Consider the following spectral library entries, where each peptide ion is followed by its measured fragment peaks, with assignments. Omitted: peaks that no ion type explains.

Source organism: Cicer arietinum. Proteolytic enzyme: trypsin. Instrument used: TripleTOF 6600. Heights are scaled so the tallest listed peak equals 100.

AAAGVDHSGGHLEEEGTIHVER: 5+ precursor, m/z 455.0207
[110.072, 51] immonium H
[115.087, 79] a2
[143.080, 72] b2
[175.119, 7] y1
[215.139, 7] internal TI
[270.648, 28] y4^2+
[340.125, 10] internal DHS
[403.230, 35] y3
[540.289, 62] y4
[599.789, 16] y10^2+
[634.628, 13] y17^3+
[653.383, 10] y5
[686.667, 13] y19^3+
[811.438, 37] y7
[940.479, 7] y8
[1069.523, 16] y9
[1198.583, 7] y10
[1649.799, 16] y15
[1786.851, 16] y16
[2057.964, 33] y19
[2128.991, 100] y20
How sure: 99%